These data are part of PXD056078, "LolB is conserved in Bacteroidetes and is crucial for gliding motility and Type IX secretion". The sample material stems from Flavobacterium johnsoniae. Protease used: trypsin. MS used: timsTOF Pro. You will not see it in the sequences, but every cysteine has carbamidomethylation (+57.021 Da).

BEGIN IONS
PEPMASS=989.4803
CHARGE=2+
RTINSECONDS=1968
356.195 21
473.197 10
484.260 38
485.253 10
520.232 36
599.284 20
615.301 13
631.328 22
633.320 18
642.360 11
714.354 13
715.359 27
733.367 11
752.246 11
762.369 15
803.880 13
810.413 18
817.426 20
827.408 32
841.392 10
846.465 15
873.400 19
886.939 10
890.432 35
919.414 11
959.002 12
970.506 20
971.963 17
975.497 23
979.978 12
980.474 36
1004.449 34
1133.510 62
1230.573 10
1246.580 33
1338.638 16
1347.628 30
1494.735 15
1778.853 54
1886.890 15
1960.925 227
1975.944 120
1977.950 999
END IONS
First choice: AQVGQFTIENQELNSGDK (prob. 99%)
Modified residues: none
Elemental formula: C83H132N24O32
Backbone bonds with an ion: 11 of 17
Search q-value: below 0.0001
From protein: tRNA uridine(34) hydroxylase (trhO, A5FLI0)
Precursor neutral mass: 1976.946 Da
Peak identities: 356.195 = b4, 484.260 = b5, 520.232 = y5, 615.301 = y6-H2O, 631.328 = b6, 633.320 = y6, 714.354 = b7-H2O, 762.369 = y7, 873.400 = y8-NH3, 890.432 = y8, 980.474 = parent-H2O^2, 1004.449 = y9, 1133.510 = y10, 1246.580 = y11, 1347.628 = y12, 1494.735 = y13, 1778.853 = y16, 1977.950 = parent